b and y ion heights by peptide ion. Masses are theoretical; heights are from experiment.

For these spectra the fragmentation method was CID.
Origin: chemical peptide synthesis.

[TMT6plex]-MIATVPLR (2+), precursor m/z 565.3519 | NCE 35
175.12[19] [y1];
288.20[1] [y2];
361.21[49] [b1];
385.26[20] [y3];
474.29[38] [b2];
484.32[9] [y4];
545.33[26] [b3];
585.37[18] [y5];
646.38[51] [b4];
656.41[59] [y6];
745.45[100] [b5];
769.49[93] [y7];
842.50[7] [b6];
955.58[35] [b7]

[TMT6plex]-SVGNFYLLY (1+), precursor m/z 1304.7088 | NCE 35
416.27[2] [b2];
473.29[1] [b3];
587.34[9] [b4];
734.40[20] [b5];
897.47[50] [b6];
1010.55[84] [b7];
1123.63[100] [b8]

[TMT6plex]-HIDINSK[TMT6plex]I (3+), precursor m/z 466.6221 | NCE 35
298.17[36] [b3++];
345.72[7] [y4++];
354.72[39] [b4++];
367.23[7] [b1];
402.26[21] [y5++];
411.74[93] [b5++];
455.25[100] [b6++];
480.31[7] [b2];
489.36[32] [y2];
576.39[43] [y3];
595.34[32] [b3];
633.88[4] [b7++];
690.43[29] [y4];
708.42[18] [b4]

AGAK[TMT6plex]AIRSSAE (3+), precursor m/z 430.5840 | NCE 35
129.07[1] [b2];
148.06[7] [y1];
200.10[3] [b3];
219.10[2] [y2];
279.18[18] [b4++];
306.13[2] [y3];
314.70[15] [b5++];
367.20[2] [y7++];
371.24[14] [b6++];
393.16[4] [y4];
449.30[10] [b7++];
492.81[3] [b8++];
536.33[17] [b9++];
545.82[13] [y8++];
549.26[16] [y5];
557.36[6] [b4];
571.85[100] [b10++];
581.34[10] [y9++];
609.85[2] [y10++];
662.35[15] [y6];
733.38[14] [y7]

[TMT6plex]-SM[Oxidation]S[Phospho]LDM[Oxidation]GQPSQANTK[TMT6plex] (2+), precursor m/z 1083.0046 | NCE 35
376.28[15] [y1];
464.24[2] [b2];
477.32[15] [y2];
487.78[3] [y7++];
551.81[1] [y8++];
591.37[11] [y3];
631.24[5] [b3];
662.40[15] [y4];
744.32[29] [b4];
767.89[3] [y12++];
790.46[9] [y5];
851.39[3] [y13++];
859.35[45] [b5];
877.49[10] [y6];
924.91[4] [y14++];
974.55[100] [y7];
1006.38[16] [b6];
1063.40[9] [b7];
1102.61[5] [y8];
1159.63[16] [y9];
1191.46[33] [b8];
1288.52[4] [b9];
1306.66[37] [y10];
1375.55[3] [b10];
1421.69[10] [y11];
1503.61[2] [b11];
1534.77[10] [y12];
1574.64[3] [b12];
1688.69[4] [b13];
1701.77[1] [y13];
1789.73[2] [b14];
1848.81[2] [y14]

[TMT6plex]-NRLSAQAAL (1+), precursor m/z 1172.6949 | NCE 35
344.21[1] [b1];
500.31[3] [b2];
613.40[2] [b3];
700.43[1] [b4];
771.47[5] [b5];
829.49[5] [y8];
899.53[7] [b6];
970.56[6] [b7];
1041.60[100] [b8]

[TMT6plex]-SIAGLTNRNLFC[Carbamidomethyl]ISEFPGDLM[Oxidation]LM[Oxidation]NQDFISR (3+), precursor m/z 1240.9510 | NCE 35
522.30[29] [y4];
708.91[6] [b11++];
788.93[18] [b12++];
834.89[6] [y14++];
845.47[12] [b13++];
879.43[6] [y7];
888.99[18] [b14++];
908.42[12] [y15++];
953.51[65] [b15++];
1027.04[65] [b16++];
1075.57[12] [b17++];
1104.08[12] [b18++];
1139.55[18] [y9];
1153.02[12] [y19++];
1161.59[100] [b19++];
1218.13[24] [b20++];
1269.75[6] [b10];
1286.59[6] [y10];
1291.65[12] [b21++];
1348.19[12] [b22++];
1399.67[41] [y11];
1416.82[12] [b11];
1421.71[6] [b23++];
1525.71[6] [y25++];
1542.76[6] [b25++];
1600.27[47] [b26++];
1610.76[6] [y27++];
1646.28[12] [y28++];
1668.77[29] [y14];
1673.81[6] [b27++];
1689.93[12] [b13];
1730.35[12] [b28++];
1815.84[12] [y15];
1906.01[12] [b15]